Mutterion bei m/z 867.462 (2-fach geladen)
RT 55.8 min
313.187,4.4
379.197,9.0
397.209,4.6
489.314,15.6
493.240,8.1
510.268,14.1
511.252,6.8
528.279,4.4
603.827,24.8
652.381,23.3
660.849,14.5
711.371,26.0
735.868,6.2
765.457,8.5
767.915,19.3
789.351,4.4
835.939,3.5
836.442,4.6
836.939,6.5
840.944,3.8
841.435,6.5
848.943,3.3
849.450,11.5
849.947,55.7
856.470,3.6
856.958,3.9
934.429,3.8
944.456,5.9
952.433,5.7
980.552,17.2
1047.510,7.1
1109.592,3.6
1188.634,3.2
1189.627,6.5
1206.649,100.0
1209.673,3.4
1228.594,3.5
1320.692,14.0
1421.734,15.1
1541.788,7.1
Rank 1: QAITNPENTIYSVKR (99%)
Mods: none | Matched intensity: 69% | Bonds covered: 9 of 14 | Residues whose order the peaks leave open: Q1-A2, N8-T9, S12-R15
Marked peaks:
| m/z | ion |
|---|---|
| 1206.649 | y10 |
| 711.371 | y12^2 |
| 603.827 | y10^2 |
| 652.381 | y5 |
| 767.915 | y13^2 |
| 980.552 | y8 |
| 489.314 | y4 |
| 1421.734 | y12 |
| 660.849 | y11^2 |
| 510.268 | b5-H2O |
| 1320.692 | y11 |
| 765.457 | y6 |
| 1541.788 | b14-H2O |
| 511.252 | b5-NH3 |
| 1189.627 | y10-NH3 |
| 952.433 | b9-NH3 |
| 397.209 | b4-NH3 |
| 313.187 | b3 |
| 528.279 | b5 |
| 1109.592 | y9 |
| 1228.594 | b11-NH3 |
| 1188.634 | y10-H2O |

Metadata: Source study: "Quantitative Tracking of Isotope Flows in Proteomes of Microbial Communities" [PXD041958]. The study develops a proteomic stable isotope probing method that identifies and quantifies 15N incorporation into thousands of proteins from microbial community samples. It was validated with acid mine drainage biofilm standards of known 15N enrichment and then used to follow 15N flow from established into regrowing biofilms over time. These runs are repeat injections of one dynamic SIP sample at the first time point. Chemoautotrophic acid mine drainage biofilms grown in laboratory bioreactors with (15NH4)2SO4 as nitrogen source; whole-cell protein extract digested and analysed by LC-MS/MS on an LTQ Orbitrap Velos with Orbitrap MS2. The proteins underwent trypsin digestion. Run on LTQ Orbitrap Velos, fragmented with CID.